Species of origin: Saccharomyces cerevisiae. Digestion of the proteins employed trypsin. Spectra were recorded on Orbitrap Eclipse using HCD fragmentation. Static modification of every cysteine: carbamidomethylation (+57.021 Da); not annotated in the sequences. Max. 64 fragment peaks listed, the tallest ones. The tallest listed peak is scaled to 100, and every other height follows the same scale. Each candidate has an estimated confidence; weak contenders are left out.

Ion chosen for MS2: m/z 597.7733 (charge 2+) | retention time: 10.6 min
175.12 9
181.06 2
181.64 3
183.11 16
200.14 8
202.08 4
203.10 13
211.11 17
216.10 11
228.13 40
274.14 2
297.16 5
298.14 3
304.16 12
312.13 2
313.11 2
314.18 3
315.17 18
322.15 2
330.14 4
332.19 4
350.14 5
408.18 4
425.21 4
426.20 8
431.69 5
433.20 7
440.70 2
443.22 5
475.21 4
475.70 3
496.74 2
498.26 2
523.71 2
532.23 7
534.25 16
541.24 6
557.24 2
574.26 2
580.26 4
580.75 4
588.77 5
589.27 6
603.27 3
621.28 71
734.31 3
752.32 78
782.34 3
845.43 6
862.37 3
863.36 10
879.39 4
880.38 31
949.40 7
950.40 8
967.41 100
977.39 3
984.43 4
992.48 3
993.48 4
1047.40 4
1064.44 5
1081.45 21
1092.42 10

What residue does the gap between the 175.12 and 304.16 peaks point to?
Delta = 129.04; match: glutamate (E) (residue mass 129.04).

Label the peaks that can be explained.
y1 +R 175.12
y2 +E 304.16
y3 +E 433.20
y4 +T 534.25
y5 +S 621.28
y6 +M 752.32
y7 +Q 880.38
y7(2+) 440.70
y8 +S 967.41
y9 +N 1081.45
b2 +LN 228.13
b3 +S 315.17
b4 +Q 443.22
b5 +M 574.26
y5-18 603.27
y6-18 734.31
y7-18 862.37
y7-17 863.36
y7-18(2+) 431.69
y8-18 949.40
y8-18(2+) 475.21
y8-17(2+) 475.70
y9-17 1064.44
y9-18(2+) 532.23
b2-17 211.11
b3-18 297.16
b3-17 298.14
b4-18 425.21
b4-17 426.20
b5-17 557.24
a2 200.14
parent-18(2+) 588.77
int(NS) 202.08
int(SQ) 216.10
int(NSQ-18) 312.13
int(NSQ) 330.14
parent-18(2+) 13C 589.27

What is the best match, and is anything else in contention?
LNSQMSTEER [firm]

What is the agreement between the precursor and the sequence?
The calculated m/z is 597.7746, so the error is -2.2 ppm.

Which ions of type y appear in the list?
y1, y2, y3, y4, y5, y6, y7, y8 and y9.

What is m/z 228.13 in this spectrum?
The identity of the m/z 228.13 peak is b2: the first 2 residues (LN), charge 1+.